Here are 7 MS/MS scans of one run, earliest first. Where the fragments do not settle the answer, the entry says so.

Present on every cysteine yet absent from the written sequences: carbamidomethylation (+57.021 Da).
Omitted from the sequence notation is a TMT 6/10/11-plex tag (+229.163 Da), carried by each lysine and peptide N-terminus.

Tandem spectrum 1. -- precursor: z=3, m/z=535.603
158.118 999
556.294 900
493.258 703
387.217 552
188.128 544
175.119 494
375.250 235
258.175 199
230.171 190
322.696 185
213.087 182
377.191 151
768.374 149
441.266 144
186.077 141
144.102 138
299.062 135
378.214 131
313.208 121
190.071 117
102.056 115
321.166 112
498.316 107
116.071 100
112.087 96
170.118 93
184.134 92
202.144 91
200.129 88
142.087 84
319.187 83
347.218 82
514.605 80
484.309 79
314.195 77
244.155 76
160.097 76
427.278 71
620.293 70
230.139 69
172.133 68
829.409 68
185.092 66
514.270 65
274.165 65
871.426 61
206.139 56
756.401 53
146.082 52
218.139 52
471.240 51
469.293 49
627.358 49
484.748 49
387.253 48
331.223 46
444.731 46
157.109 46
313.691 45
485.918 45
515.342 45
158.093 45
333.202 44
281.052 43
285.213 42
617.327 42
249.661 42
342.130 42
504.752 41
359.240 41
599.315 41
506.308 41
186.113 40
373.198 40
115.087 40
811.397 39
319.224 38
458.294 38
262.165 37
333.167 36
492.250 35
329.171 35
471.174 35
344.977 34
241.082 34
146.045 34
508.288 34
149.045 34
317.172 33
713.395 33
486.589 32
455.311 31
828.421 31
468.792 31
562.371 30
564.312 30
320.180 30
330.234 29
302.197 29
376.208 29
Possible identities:
#1 M[Oxidation]QDPDEEALRR (0.99)
Calculated monoisotopic mass: 1603.7827 Da; Bond coverage: 7 of 10; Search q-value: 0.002; Precursor neutral mass: 1603.787 Da; Termini: one end was not made by the enzyme; Residues whose order the peaks leave open: M1-D3, A8-L9
Matched peaks: imm. E (102.056), imm. R-NH3 (112.087), y1-H2O (157.109), y1-NH3 (158.093), y1 (175.119), cleaved tag (230.171), y4-NH3²⁺ (249.661), y4²⁺ (258.175), y2-H2O (313.208), y5-H2O²⁺ (313.691), y2-NH3 (314.195), y5²⁺ (322.696), y2 (331.223), int PDE (342.130), y6-H2O²⁺ (378.214), y6²⁺ (387.217), y3-NH3 (427.278), b2-CH4SO (441.266), y7²⁺ (444.731), int PDEE (471.174), y8-NH3²⁺ (484.748), y8²⁺ (493.258), y4-NH3 (498.316), parent-CH4SO³⁺ (514.270), parent-CH4SO³⁺ isotope (514.605), y4 (515.342), b3-CH4SO (556.294), b3 (620.293), y5-NH3 (627.358), y6-NH3 (756.401), b5-CH4SO (768.374), y7-NH3 (871.426)

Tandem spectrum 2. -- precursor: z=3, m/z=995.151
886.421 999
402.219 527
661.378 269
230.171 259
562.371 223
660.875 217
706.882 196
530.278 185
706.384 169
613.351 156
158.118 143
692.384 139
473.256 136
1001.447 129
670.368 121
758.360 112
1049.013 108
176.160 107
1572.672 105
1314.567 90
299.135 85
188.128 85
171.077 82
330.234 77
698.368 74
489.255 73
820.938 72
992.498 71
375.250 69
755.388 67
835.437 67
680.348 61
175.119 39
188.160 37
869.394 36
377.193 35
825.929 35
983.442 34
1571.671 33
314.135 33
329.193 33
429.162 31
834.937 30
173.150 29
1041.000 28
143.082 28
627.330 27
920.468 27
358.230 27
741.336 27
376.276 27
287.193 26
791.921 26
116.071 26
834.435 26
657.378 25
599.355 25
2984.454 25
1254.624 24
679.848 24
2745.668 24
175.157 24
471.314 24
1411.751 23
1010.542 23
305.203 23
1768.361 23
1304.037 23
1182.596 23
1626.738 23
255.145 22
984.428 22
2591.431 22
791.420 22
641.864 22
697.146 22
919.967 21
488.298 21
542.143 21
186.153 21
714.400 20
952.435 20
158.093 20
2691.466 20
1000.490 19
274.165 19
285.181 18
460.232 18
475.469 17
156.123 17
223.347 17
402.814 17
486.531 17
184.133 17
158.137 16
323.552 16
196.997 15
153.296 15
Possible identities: unidentified
Precursor neutral mass: 2982.431 Da

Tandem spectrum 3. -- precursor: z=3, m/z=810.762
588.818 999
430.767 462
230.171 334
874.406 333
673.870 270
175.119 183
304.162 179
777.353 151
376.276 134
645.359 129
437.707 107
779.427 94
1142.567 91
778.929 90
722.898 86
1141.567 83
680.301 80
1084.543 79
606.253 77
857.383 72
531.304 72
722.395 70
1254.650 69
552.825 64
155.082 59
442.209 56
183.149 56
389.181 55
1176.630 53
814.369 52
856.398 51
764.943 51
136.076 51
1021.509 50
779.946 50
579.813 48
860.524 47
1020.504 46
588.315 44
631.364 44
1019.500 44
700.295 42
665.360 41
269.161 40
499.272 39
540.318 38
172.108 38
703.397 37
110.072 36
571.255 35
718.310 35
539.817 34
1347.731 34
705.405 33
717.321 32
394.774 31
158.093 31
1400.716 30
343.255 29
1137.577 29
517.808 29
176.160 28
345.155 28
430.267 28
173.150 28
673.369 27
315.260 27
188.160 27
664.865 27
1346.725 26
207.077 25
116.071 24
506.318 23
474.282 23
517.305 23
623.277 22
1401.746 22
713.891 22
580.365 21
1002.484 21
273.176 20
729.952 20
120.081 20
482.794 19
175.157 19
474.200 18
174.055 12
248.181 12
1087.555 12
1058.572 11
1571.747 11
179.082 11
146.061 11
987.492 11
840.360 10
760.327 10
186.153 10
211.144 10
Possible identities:
#1 GKTDSNDLGPLPPGW[Trp->Kynurenin]EER (0.90)
Calculated monoisotopic mass: 2429.2592 Da; Bond coverage: 13 of 17; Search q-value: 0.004; Precursor neutral mass: 2429.264 Da; Residues whose order the peaks leave open: G1-D4, W15-E16
Matched peaks: int GP (155.082), y1-NH3 (158.093), y1 (175.119), int PL-CO (183.149), int PL (211.144), cleaved tag (230.171), y2 (304.162), int PGW[Trp->Kynurenin] (345.155), y6²⁺ (389.181), b4²⁺ (430.767), y7²⁺ (437.707), int PPGW[Trp->Kynurenin] (442.209), int PGW[Trp->Kynurenin]E (474.200), b5²⁺ (474.282), b6²⁺ (531.304), int PPGW[Trp->Kynurenin]E (571.255), b7-H2O²⁺ (579.813), b7²⁺ (588.818), y4-NH3 (606.253), y4 (623.277), b8²⁺ (645.359), b9-H2O²⁺ (664.865), b9-NH3²⁺ (665.360), b9²⁺ (673.870), y5 (680.301), int PPGW[Trp->Kynurenin]EE (700.295), b10-NH3²⁺ (713.891), b10²⁺ (722.395), b10²⁺ isotope (722.898), y6-NH3 (760.327), y6 (777.353), y7-H2O (856.398), y7-NH3 (857.383), b4 (860.524), y7 (874.406), y8 (987.492), y9 (1084.543), y10 (1141.567), y10 isotope (1142.567), b7 (1176.630), y11 (1254.650), b9 (1346.725), b9 isotope (1347.731)

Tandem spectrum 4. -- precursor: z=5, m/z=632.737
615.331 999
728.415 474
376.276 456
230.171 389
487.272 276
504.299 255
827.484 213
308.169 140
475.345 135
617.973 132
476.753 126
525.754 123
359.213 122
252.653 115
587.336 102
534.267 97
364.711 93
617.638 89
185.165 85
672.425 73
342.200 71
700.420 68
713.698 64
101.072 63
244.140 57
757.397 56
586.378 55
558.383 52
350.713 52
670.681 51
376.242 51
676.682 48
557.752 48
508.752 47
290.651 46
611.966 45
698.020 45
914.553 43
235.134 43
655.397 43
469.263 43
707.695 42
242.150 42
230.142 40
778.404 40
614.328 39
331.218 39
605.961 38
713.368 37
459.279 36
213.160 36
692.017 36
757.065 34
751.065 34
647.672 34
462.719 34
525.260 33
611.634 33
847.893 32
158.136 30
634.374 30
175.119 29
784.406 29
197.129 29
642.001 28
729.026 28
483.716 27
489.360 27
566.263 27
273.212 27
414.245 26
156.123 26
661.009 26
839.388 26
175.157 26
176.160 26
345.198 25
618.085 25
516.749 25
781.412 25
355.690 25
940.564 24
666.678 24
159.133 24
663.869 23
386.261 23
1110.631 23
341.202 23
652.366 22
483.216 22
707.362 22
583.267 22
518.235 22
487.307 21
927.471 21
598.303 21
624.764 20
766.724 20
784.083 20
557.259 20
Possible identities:
#1 EQQIVIQSSGGLSKDDIENM[Oxidation]VK with a calcium ion in place of two protons (+37.947 Da) (unlocalised) (0.90)
Precursor neutral mass: 3158.649 Da
Matched peaks: imm. Q (101.072), int IV-CO (185.165), int IV (213.160), cleaved tag (230.171), int QI (242.150), a1 (331.218), b1 (359.213), y1 (376.276), a2 (459.279), b2-H2O (469.263), y2 (475.345), y6-CH4SO²⁺ (476.753), b2 (487.272), y6²⁺ (508.752), y7-CH4SO²⁺ (534.267), y7-H2O²⁺ (557.259), y7-NH3²⁺ (557.752), y3-CH4SO (558.383), y7²⁺ (566.263), a3 (587.336), b3-NH3 (598.303), b3 (615.331), y4-CH4SO (672.425), y15³⁺ (698.020), a4 (700.420), b4 (728.415), y17³⁺ (778.404), b5 (827.484), b6 (940.564)

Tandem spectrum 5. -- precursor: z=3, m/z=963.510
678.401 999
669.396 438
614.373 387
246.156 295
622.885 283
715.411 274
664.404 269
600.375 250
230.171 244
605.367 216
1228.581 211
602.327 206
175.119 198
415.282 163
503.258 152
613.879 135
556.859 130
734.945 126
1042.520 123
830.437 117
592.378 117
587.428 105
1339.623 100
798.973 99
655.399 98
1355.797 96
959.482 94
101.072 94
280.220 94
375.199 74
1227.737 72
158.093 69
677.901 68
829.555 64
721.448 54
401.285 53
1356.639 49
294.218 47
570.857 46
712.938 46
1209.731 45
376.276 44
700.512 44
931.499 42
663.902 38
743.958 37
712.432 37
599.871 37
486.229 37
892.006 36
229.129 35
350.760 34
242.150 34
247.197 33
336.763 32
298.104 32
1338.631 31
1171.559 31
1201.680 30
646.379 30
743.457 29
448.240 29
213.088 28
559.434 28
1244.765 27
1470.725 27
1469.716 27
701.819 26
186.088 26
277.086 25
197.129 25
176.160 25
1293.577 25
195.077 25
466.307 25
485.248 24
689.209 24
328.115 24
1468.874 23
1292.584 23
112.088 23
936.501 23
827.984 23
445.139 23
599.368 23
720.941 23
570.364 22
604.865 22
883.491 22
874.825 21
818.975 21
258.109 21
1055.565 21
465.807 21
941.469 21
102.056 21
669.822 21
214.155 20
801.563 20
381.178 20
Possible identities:
#1 KLETD[Dehydrated]ISQIQGEM[Oxidation]EDIVQEAR (0.85)
#2 none of these (0.15)
Calculated monoisotopic mass: 2887.5003 Da; Bond coverage: 18 of 20; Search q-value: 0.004; Precursor neutral mass: 2887.508 Da; Residues whose order the peaks leave open: D5-I6, G11-E12
Matched peaks: imm. Q (101.072), imm. E (102.056), imm. R-NH3 (112.088), y1-NH3 (158.093), y1 (175.119), int QG (186.088), int QI-CO (214.155), y2-NH3 (229.129), cleaved tag (230.171), int QI (242.150), y2 (246.156), int QE (258.109), int EM[Oxidation] (277.086), b1²⁺ (294.218), int ETD[Dehydrated] (328.115), b2²⁺ (350.760), y3 (375.199), b3²⁺ (415.282), b4²⁺ (465.807), b4²⁺ isotope (466.307), y4-H2O (485.248), y4-NH3 (486.229), y4 (503.258), a1 (559.434), b6²⁺ (570.857), b1 (587.428), y5 (602.327), b7-H2O²⁺ (605.367), b7²⁺ (614.373), b8-H2O²⁺ (669.396), b8²⁺ (678.401), b2 (700.512), y12-H2O²⁺ (701.819), y6 (715.411), b9²⁺ (734.945), b10²⁺ (798.973), a3 (801.563), b11-NH3²⁺ (818.975), b3 (829.555), y7 (830.437), b12-NH3²⁺ (883.491), b12²⁺ (892.006), y8-H2O (941.469), y8 (959.482), y9-CH4SO (1042.520), y10-CH4SO (1171.559), b7-H2O (1209.731), b7 (1227.737), y11-CH4SO (1228.581), y11 (1292.584), y11 isotope (1293.577), b8 (1355.797), y12-CH4SO (1356.639), b9 (1468.874), y13-CH4SO (1469.716), y13-CH4SO isotope (1470.725)

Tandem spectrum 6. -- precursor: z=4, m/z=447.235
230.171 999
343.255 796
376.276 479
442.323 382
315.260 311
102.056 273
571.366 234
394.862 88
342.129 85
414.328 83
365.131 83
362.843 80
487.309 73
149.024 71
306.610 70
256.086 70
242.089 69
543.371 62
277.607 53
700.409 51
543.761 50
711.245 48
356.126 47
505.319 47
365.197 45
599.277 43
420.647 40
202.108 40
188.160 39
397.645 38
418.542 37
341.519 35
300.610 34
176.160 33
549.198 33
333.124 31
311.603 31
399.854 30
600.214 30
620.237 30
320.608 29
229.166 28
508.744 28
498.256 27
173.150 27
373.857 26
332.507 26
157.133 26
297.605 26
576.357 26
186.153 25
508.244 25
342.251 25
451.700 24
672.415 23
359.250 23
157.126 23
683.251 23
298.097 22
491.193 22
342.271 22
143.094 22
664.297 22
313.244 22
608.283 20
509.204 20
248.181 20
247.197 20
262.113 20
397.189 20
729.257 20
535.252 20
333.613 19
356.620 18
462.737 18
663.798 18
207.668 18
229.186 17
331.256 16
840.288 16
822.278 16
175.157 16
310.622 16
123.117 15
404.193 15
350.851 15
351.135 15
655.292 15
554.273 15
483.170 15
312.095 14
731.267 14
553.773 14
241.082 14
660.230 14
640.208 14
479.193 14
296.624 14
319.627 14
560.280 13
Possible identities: no confident match
Precursor neutral mass: 1784.911 Da

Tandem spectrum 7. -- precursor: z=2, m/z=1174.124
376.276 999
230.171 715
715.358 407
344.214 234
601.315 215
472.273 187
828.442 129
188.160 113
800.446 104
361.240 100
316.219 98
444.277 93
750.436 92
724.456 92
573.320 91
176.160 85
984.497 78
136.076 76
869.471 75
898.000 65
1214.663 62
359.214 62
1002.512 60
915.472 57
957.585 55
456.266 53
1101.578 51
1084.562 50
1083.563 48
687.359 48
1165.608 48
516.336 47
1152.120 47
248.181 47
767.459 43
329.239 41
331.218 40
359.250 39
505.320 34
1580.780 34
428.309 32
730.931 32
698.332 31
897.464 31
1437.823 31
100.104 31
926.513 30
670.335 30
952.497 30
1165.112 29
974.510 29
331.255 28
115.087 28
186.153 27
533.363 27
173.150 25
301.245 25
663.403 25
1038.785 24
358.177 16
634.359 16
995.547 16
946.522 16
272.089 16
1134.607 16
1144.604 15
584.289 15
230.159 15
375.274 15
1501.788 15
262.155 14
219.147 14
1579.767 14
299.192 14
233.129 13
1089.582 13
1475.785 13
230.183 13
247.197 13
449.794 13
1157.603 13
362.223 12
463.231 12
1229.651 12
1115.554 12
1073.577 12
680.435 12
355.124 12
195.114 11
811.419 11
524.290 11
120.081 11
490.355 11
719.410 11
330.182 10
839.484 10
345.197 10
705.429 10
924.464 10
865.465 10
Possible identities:
#1 NQENISSVLYSDSFRK at M+2 (0.90)
Calculated monoisotopic mass: 2344.2429 Da; Bond coverage: 10 of 15; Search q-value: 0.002; Precursor neutral mass: 2346.233 Da (M+2 peak); Residues whose order the peaks leave open: Y10-R15
Matched peaks: imm. F (120.081), imm. Y (136.076), cleaved tag (230.171), a1 (316.219), b1 (344.214), y1-NH3 (359.250), y1 (376.276), a2 (444.277), b2 (472.273), a3 (573.320), b3-NH3 (584.289), b3 (601.315), a4 (687.359), b4-NH3 (698.332), b4 (715.358), a5 (800.446), b5-NH3 (811.419), b5 (828.442), b6-H2O (897.464), b6 (915.472), a7 (974.510), b7-H2O (984.497), b7 (1002.512), a8 (1073.577), b8-H2O (1083.563), b8-H2O isotope (1084.562), b8 (1101.578), b9 (1214.663)

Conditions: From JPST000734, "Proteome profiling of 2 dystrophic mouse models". The sample was sourced from Mus musculus. The peptides come from proteins digested with trypsin. Instrument: Q Exactive; fragmentation: HCD.